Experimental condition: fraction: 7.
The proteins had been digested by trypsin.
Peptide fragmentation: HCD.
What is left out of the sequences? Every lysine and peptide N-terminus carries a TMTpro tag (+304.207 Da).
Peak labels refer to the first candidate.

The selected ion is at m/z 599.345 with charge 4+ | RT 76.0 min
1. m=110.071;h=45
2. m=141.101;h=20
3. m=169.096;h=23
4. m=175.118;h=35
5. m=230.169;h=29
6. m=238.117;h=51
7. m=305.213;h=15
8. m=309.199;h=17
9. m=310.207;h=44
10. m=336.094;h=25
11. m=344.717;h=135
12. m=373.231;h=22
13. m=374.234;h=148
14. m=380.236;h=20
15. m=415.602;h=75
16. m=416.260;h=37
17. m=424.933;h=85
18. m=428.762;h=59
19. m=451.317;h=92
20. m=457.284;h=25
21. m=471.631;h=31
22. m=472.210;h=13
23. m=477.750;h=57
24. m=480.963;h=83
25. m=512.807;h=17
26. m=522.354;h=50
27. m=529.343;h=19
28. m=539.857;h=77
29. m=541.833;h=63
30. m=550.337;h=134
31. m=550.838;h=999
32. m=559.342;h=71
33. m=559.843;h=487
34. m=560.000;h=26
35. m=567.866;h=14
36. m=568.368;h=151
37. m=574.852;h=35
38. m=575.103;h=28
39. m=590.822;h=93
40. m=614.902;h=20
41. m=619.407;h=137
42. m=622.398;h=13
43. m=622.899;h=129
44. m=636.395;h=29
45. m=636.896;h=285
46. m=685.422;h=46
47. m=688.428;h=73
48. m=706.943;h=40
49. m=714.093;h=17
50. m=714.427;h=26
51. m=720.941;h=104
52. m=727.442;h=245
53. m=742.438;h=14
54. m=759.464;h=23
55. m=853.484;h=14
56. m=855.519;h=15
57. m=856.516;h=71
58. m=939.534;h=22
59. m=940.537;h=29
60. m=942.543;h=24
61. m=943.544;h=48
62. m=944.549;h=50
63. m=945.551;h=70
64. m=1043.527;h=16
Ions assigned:
451.317	y1
522.354	y2
619.407	y3
310.207	y3^2
477.750	y6^2
539.857	b4^2
568.368	b5^2
636.896	b6^2
424.933	b6^3
685.422	b7^2
457.284	b7^3
720.941	b8^2
480.963	b8^3
688.428	y4-98
344.717	y4-98^2
759.464	y5-98
380.236	y5-98^2
856.516	y6-98
428.762	y6-98^2
512.807	y8-98^2
574.852	p-98^4
336.094	internal PAS(+79.97)
110.071	imm. H
305.213	tag ion
575.103	p-98^4 M+1
Rank 1: KLLDGHPAPAS(+79.97)PAK
Posterior probability: 0.99
Mods: phosphorylation on S11
Theoretical neutral mass: 2393.3654 Da
Bond coverage: 8 of 13
Stretches of unproven order: K1-D4, P9-S11